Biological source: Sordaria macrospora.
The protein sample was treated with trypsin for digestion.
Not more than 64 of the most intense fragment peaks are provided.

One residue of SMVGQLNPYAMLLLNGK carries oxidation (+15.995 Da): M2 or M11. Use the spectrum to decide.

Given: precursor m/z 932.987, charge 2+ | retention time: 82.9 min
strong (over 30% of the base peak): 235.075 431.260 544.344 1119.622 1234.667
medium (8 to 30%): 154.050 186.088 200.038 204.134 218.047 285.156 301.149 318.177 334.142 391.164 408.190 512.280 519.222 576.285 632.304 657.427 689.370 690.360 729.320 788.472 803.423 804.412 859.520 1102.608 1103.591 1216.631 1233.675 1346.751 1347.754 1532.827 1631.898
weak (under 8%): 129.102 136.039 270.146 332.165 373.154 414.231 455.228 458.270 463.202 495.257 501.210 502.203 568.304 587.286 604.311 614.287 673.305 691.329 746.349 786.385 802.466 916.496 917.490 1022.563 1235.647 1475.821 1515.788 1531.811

The site is M2, and the peptide is written SM(ox)VGQLNPYAMLLLNGK. The ion evidence from b2 at 235.075, b3 at 334.142 and y10 at 1119.622 matches a modified M2 and not a modification on M11.

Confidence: 99%
Assigned peaks: y2 204.134 | y3 318.177 | y4 431.260 | y5 544.344 | y6 657.427 | y7 788.472 | y9 1022.563 | y10 1119.622 | y11 1233.675 | y12 1346.751 | b2 235.075 | b3 334.142 | b4 391.164 | b5 519.222 | b6 632.304 | b7 746.349 | y1-18 129.102 | y3-17 301.149 | y4-17 414.231 | y11-17 1216.631 | b3-64 270.146 | b4-18 373.154 | b5-18 501.210 | b6-64 568.304 | b7-17 729.320 | a6 604.311 | int. GQ 186.088 | int. VGQ 285.156 | int. PYAM 463.202 | int. PYAML 576.285 | int. PYAMLL 689.370 | y12 iso1 1347.754